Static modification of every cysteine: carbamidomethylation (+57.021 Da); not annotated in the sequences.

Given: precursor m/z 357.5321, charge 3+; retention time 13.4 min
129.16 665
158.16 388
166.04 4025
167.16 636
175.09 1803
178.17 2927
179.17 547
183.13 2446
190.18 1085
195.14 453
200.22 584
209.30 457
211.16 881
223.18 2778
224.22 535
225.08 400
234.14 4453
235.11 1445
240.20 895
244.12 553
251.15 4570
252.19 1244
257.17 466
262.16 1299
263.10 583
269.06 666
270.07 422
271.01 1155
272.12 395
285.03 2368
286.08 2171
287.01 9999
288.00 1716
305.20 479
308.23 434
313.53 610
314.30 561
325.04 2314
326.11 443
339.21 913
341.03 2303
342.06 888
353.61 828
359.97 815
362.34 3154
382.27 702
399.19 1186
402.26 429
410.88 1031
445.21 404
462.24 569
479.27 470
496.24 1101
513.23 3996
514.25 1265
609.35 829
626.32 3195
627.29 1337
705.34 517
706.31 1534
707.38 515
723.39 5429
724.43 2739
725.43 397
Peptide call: LHPPLNHSR (confident)
Modified residues: none; Monoisotopic mass: 1069.5781 Da; Bond coverage: 8 of 8; From protein: Insulin receptor substrate 1 (IRS1, P35568); Neutral mass: 1069.574 Da; Order not fixed by the main ion series: none
Peak assignments: 723.39: y6; 251.15: b2; 513.23: y4; 626.32: y5; 362.34: y6++; 223.18: a2 or b4++; 724.43: y6 13C; 175.09: y1; 706.31: y6-NH3; 627.29: y5 13C; 262.16: y2; 514.25: y4 13C; 399.19: y3; 496.24: y4-NH3; 410.88: y7++; 609.35: y5-NH3; 244.12: y2-H2O; 705.34: y6-H2O; 707.38: y6-NH3 13C; 479.27: y8++; 257.17: y4++; 445.21: b4

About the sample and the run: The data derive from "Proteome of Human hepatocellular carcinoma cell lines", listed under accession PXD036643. The origin of the sample is Homo sapiens. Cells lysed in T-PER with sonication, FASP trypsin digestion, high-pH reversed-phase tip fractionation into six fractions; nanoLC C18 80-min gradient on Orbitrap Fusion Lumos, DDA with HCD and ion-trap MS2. The digestion used trypsin. Peptides were fragmented with HCD. MS2 resolution: low (0.5 m/z tolerance).